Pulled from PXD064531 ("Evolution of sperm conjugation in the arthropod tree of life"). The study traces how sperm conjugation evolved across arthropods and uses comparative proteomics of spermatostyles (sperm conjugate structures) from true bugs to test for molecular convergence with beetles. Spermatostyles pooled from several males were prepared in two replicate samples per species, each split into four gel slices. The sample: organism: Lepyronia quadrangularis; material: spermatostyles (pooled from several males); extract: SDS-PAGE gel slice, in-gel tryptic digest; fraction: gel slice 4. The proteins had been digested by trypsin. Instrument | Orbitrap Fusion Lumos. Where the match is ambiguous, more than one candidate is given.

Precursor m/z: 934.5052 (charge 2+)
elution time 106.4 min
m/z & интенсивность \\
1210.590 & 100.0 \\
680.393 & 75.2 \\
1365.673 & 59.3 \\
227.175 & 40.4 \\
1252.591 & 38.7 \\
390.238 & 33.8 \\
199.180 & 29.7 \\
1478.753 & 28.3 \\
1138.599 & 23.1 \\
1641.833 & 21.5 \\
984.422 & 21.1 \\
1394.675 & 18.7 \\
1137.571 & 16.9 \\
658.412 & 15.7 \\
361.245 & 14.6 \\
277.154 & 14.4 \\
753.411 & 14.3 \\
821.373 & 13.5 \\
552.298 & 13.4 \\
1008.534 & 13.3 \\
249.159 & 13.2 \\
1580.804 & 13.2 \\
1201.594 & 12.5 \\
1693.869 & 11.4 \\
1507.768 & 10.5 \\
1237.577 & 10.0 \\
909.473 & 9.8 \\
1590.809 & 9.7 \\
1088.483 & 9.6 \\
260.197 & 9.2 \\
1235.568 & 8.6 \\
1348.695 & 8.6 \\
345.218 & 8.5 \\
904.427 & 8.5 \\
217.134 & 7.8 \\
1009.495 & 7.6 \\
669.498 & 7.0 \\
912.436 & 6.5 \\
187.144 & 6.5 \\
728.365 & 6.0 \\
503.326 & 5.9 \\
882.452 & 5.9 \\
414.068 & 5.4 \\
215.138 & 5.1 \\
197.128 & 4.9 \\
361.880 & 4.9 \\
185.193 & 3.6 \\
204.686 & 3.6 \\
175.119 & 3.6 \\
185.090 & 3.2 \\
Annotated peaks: b10 = 1210.590, y12 = 1365.673, b2 = 227.175, y11 = 1252.591, b3 = 390.238, a2 = 199.180, y13 = 1478.753, y14 = 1641.833, b12 = 1394.675, y10 = 1137.571, y6 = 658.412, y3 = 361.245, int(LY) = 277.154, y9 = 1008.534, int(LY-CO) = 249.159, b13 = 1507.768, y8 = 909.473, b14-H2O = 1590.809, y2 = 260.197, y11-NH3 = 1235.568, int(IT-CO) = 187.144, b4 = 503.326, int(IT) = 215.138, int(IT-H2O) = 197.128
First choice: LLYLLDEVNDPSITLK with a sodium ion in place of a proton (+21.982 Da) (unlocalised)
Confidence: high
From protein: Cytochrome c oxidase subunit 2 (COII, D8WYI2) | Position in protein: 82-97